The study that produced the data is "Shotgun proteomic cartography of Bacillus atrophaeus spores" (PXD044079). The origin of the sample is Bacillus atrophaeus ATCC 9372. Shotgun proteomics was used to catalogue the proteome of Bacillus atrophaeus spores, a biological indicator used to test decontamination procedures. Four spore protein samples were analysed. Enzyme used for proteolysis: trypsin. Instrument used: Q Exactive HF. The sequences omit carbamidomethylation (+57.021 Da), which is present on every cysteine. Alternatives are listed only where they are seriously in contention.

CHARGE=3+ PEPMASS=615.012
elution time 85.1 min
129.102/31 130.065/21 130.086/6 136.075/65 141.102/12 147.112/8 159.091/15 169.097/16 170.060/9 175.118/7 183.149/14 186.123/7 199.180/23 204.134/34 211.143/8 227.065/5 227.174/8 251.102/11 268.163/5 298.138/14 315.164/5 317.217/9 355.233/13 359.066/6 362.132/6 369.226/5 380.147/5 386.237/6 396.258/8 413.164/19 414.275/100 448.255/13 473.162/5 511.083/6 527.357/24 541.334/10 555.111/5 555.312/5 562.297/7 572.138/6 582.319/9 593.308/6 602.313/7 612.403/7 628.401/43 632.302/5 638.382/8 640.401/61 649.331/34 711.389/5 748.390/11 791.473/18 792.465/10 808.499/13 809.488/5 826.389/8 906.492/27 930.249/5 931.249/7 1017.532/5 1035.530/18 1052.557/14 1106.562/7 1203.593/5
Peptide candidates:
- LIKGEVPAEDYTLPIGK (99%)
Formula: C85H139N19O26 | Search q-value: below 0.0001
Peak labels: 129.102 (y1-H2O); 130.086 (y1-NH3); 136.075 (immonium Y); 141.102 (internal PA-CO); 147.112 (y1); 169.097 (internal PA); 183.149 (internal LP-CO); 186.123 (y2-H2O); 199.180 (a2); 204.134 (y2); 211.143 (internal LP); 227.174 (b2); 268.163 (internal VPA); 298.138 (internal PAE); 315.164 (internal KGE); 317.217 (y3); 362.132 (internal DYT-H2O); 369.226 (b7^2+); 380.147 (internal DYT); 396.258 (y4-H2O); 413.164 (internal PAED); 414.275 (y4); 527.357 (y5); 541.334 (b5); 593.308 (y11-H2O^2+); 602.313 (y11^2+); 612.403 (a6); 628.401 (y6); 640.401 (b6); 791.473 (y7); 808.499 (b8); 906.492 (y8); 1017.532 (y9-H2O); 1035.530 (y9); 1052.557 (b10); 1106.562 (y10)